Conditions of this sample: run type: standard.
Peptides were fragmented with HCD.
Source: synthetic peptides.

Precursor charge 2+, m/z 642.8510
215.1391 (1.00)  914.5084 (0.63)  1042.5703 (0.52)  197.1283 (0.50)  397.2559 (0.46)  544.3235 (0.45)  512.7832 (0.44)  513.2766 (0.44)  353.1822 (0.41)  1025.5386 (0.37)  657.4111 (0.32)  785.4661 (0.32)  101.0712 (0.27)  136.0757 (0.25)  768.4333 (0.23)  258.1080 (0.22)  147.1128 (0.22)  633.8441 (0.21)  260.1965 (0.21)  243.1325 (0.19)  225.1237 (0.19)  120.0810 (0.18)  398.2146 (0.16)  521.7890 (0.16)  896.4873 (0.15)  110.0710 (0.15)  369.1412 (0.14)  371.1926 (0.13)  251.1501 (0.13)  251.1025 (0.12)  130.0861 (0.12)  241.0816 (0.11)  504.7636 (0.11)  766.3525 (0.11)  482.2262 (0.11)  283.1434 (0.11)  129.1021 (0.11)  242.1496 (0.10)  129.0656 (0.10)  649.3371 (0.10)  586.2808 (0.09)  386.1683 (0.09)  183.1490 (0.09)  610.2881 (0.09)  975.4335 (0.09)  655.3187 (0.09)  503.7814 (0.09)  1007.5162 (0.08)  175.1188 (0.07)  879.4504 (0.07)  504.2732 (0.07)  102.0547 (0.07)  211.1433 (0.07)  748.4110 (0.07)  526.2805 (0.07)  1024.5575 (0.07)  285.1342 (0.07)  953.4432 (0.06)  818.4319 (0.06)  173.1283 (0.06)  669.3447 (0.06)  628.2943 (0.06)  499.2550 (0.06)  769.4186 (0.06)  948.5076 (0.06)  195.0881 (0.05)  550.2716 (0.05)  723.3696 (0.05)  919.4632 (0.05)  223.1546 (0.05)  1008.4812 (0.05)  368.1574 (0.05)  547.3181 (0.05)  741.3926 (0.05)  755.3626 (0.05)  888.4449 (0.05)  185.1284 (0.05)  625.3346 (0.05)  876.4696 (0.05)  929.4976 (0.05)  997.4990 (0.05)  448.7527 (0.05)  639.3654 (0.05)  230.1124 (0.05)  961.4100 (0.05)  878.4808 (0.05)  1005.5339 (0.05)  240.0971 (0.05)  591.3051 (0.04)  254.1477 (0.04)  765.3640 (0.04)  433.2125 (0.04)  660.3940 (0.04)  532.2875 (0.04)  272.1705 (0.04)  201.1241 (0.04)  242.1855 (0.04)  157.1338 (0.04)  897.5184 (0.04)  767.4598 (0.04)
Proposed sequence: EIQEQLFHIK (confident)
Precursor error: +0.0 ppm
Share of listed intensity explained: 68%
Bond coverage: 8 of 9
Annotation:
- imm. Q, 101.07
- a1, 102.05
- imm. H, 110.07
- imm. F, 120.08
- y1-18, 129.10
- y1-17, 130.09
- y1, 147.11
- a2, 215.14
- HI-28 internal, 223.15
- b2-18, 225.12
- QE-28 internal, 230.11
- QE-18 internal, 240.10
- IQ internal, 242.15
- y2-18, 242.19
- b2, 243.13
- HI internal, 251.15
- QE internal, 258.11
- y2, 260.20
- FH internal, 285.13
- b3-18, 353.18
- QEQ-18 internal, 368.16
- b3, 371.19
- QEQ internal, 386.17
- y3, 397.26
- y7-18^2+, 448.75
- b4-18, 482.23
- IQEQ internal, 499.26
- y8-18^2+, 512.78
- y8-17^2+, 513.28
- y8^2+, 521.79
- QLFH internal, 526.28
- y4, 544.32
- b5-18, 610.29
- b5, 628.29
- prec-18^2+, 633.84
- y5, 657.41
- b6-18, 723.37
- y6-17, 768.43
- y6, 785.47
- b7, 888.44
- y7, 914.51
- b8-17, 1008.48
- y8-18, 1024.56
- y8-17, 1025.54
- y8, 1042.57
Likely also present: ELIFLHVGSNR [z=2] - y1 175.12, y4 433.21, y5 532.29, y6 669.34, y8 929.50